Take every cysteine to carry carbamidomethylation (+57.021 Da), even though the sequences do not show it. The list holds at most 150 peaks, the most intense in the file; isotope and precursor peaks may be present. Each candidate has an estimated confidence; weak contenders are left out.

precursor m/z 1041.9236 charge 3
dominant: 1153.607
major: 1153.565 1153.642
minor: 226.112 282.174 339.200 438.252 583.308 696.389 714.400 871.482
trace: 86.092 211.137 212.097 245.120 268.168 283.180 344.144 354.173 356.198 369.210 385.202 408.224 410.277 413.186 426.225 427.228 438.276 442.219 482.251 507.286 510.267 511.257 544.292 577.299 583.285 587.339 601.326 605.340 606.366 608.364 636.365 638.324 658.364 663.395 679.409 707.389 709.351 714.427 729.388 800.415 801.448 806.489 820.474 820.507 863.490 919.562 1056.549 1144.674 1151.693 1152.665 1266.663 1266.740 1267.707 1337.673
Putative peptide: ETSLLGLPVAAVPGALSPLAIPNAAAAAAAAAAGR, 0.60
Neutral mass: 3122.749 Da
Ions assigned: 1153.61 = y_14+, 339.20 = PVAA internal, 696.39 = b_7-H2O+, 583.31 = b_6-H2O+, 714.40 = b_7+, 871.48 = y_11+, 729.39 = y_9+, 1266.66 = y_15+, 601.33 = b_6+, 658.36 = y_8+, 1056.55 = y_13+, 354.17 = PNAA internal, 369.21 = ALSP internal, 577.30 = y_14++, 544.29 = b_5+

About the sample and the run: The sample derives from Homo sapiens. Proteins were cut into peptides with trypsin. Mass spectrometer used: TripleTOF 5600.